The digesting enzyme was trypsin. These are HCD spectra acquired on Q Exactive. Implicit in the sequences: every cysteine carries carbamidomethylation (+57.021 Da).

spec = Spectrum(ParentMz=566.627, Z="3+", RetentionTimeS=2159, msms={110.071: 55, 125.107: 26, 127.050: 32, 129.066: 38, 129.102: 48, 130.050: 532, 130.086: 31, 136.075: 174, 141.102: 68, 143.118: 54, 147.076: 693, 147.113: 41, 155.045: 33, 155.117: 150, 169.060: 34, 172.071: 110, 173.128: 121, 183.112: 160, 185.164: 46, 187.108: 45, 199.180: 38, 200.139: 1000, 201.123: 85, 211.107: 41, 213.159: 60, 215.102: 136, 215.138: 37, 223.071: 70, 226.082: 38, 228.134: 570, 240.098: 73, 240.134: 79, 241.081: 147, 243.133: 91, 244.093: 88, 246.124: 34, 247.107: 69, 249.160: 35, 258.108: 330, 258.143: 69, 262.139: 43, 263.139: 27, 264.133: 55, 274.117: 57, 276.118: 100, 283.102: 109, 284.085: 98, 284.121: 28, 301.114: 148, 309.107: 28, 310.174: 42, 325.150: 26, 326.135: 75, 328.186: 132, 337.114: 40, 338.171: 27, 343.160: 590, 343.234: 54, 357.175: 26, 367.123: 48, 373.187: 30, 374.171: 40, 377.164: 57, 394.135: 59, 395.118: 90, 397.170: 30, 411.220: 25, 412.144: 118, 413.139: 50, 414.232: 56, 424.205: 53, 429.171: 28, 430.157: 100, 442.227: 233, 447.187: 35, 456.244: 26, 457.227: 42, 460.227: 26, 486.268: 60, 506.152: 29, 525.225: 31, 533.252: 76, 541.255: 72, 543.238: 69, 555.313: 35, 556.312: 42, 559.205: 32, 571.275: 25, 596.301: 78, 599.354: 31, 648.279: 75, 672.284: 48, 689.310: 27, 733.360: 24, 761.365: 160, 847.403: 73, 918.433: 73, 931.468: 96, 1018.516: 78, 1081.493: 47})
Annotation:
147.113,y1
596.301,y6
733.360,y7
847.403,y9
424.205,y9++
918.433,y10
1081.493,y11
541.255,y11++
129.102,y1-H2O
130.086,y1-NH3
274.117,b2-H2O
373.187,b3-H2O
374.171,b3-NH3
486.268,b4-H2O
599.354,b5-H2O
264.133,a2
110.071,imm H
136.075,imm Y
Call: QYVLIYAGGHGSFGTK, 90%
PTMs: none; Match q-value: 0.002; Precursor neutral mass: 1696.859 Da; Order not fixed by the main ion series: Q1-I5, G11-T15